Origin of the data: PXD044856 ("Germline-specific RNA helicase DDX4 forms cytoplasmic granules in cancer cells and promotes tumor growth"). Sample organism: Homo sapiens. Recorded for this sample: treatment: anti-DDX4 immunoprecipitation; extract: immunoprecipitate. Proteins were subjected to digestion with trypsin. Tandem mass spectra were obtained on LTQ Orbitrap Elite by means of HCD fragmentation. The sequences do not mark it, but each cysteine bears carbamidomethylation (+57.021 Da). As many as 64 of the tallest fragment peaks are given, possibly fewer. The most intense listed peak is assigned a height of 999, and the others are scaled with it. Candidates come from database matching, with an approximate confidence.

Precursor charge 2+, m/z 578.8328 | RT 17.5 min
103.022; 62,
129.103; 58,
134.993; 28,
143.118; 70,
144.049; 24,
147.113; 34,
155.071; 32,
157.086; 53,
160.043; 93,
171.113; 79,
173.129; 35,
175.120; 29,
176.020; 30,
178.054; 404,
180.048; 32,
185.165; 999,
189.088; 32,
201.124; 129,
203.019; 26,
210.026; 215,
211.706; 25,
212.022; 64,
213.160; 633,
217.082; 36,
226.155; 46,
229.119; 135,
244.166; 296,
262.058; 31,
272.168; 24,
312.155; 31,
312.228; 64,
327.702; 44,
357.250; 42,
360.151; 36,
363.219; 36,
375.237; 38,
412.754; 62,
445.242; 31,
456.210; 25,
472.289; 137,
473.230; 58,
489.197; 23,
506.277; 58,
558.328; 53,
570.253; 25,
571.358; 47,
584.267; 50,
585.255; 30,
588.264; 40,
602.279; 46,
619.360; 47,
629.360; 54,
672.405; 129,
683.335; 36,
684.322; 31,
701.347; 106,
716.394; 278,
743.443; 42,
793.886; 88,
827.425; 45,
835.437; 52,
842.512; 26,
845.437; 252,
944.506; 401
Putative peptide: VIVESASNIPK
Confidence: 99%
PTMs: none
Formula: C51H89N13O17
Calculated monoisotopic mass: 1155.6499 Da
Explained intensity: 57%
Species: Homo sapiens
Observed mass: 1155.651 Da
Fragment ions:
y1-H2O	129.103
y1	147.113
a2	185.165
int ES-CO	189.088
int VE-CO	201.124
b2	213.160
int ES	217.082
y2-H2O	226.155
int VE	229.119
y2	244.166
b3	312.228
y3	357.250
int SASN	360.151
y5	558.328
y6	629.360
y7	716.394
y8-H2O	827.425
y8	845.437
y9	944.506